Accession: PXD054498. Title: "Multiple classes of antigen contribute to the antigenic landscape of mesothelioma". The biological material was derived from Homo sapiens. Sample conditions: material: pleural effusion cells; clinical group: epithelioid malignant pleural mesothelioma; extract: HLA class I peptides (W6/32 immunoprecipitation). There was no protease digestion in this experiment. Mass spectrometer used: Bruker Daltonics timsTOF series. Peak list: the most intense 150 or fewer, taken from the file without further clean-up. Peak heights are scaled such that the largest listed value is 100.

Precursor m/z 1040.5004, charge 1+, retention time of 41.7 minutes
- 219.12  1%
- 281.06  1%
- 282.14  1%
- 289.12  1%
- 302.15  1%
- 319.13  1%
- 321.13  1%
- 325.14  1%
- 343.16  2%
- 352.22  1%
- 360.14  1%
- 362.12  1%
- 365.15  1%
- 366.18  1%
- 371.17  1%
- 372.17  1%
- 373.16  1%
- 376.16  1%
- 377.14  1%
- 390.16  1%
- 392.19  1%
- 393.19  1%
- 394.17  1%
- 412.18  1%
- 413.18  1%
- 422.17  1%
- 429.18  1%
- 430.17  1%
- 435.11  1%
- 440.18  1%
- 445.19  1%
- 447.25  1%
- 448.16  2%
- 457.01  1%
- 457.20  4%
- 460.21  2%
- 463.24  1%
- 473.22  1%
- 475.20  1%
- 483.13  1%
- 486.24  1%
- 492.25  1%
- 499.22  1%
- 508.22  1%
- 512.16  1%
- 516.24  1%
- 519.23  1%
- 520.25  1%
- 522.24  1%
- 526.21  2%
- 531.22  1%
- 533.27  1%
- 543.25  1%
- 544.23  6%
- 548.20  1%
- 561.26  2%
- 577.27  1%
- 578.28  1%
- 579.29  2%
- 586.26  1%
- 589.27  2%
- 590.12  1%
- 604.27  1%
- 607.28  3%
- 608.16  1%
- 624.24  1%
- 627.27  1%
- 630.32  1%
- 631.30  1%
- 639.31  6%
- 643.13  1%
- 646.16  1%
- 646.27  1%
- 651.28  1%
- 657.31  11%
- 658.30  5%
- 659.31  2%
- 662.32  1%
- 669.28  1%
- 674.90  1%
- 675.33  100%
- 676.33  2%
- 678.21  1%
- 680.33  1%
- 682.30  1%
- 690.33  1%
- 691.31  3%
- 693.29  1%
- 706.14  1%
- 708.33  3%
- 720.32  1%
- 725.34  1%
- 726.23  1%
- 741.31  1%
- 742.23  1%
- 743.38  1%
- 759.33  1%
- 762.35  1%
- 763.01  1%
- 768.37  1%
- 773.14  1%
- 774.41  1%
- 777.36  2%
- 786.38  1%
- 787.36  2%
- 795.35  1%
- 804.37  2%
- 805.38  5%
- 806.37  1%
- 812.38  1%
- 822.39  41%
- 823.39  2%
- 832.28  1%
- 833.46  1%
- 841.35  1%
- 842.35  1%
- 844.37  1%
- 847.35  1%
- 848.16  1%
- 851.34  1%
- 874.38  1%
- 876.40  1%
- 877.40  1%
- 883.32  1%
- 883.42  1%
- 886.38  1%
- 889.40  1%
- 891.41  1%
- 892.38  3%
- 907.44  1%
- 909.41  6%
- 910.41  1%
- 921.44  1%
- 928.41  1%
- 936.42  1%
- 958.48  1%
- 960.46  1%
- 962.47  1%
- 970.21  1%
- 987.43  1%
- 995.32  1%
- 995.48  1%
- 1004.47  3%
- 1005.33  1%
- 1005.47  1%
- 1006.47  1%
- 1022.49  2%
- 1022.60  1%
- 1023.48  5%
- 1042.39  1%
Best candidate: FAFPGSTNSL
How sure: 0.99
Mods: none | Bonds covered: 8 of 9 | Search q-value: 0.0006 | Protein: Integrin beta-4 (ITGB4, P16144) | Location: 1449-1458 | Observed mass: 1039.493 Da
Marked peaks: 219.12 (b2), 302.15 (FPG internal), 343.16 (PGST internal), 366.18 (b3), 390.16 (STNS internal), 457.20 (PGSTN internal), 463.24 (b4), 520.25 (b5), 544.23 (PGSTNS internal), 561.26 (y6-NH3), 579.29 (a6), 589.27 (b6-H2O), 607.28 (b6), 657.31 (y7-H2O), 658.30 (y7-NH3), 659.31 (y7-NH3 isotope), 675.33 (y7), 676.33 (y7 isotope), 680.33 (a7), 690.33 (b7-H2O), 708.33 (b7), 804.37 (b8-H2O), 805.38 (b8-NH3), 806.37 (b8-NH3 isotope), 822.39 (b8), 823.39 (b8 isotope), 876.40 (y9-NH3), 877.40 (y9-NH3 isotope), 891.41 (b9-H2O), 892.38 (b9-NH3), 909.41 (b9), 910.41 (b9 isotope), 1022.49 (precursor-H2O), 1023.48 (precursor-NH3)